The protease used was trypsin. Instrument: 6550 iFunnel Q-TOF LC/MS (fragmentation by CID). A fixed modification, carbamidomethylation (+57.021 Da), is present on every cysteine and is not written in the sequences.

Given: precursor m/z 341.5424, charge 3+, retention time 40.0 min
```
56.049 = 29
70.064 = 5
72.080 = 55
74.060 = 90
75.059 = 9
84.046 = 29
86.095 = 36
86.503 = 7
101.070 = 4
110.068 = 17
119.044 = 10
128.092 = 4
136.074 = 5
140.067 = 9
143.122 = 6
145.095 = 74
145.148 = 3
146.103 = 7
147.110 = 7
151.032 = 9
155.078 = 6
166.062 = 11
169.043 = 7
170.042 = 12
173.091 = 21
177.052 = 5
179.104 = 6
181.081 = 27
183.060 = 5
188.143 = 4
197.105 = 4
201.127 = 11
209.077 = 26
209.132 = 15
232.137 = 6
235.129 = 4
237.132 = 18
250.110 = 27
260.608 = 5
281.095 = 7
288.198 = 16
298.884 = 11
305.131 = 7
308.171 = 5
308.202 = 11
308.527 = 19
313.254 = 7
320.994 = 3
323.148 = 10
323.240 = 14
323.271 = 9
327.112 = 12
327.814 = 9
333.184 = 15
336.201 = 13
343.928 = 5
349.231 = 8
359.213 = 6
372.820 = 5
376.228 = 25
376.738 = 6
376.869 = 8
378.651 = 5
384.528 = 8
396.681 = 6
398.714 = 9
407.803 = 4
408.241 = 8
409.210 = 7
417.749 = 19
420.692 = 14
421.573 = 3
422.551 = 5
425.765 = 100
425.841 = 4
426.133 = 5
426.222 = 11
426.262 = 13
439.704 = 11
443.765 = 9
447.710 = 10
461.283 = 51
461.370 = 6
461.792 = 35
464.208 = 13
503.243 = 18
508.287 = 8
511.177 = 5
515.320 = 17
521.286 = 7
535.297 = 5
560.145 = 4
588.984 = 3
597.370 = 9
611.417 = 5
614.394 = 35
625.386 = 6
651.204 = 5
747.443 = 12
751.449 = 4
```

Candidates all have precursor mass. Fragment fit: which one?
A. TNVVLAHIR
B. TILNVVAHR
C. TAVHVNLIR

C (TAVHVNLIR).

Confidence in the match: very high, 99%
Fragment assignments: imm. V at 72.080 | a1 at 74.060 | imm. L/I at 86.095 | imm. H at 110.068 | a2 at 145.095 | b2-18 at 155.078 | b2 at 173.091 | y2 at 288.198 | int(AVH) at 308.171 | int(VHV) at 336.201 | b7-18(2+) at 359.213 | y6(2+) at 376.228 | b4 at 409.210 | y7(2+) at 425.765 | y8(2+) at 461.283 | b5 at 508.287 | y4 at 515.320 | y5-17 at 597.370 | y5 at 614.394 | y6 at 751.449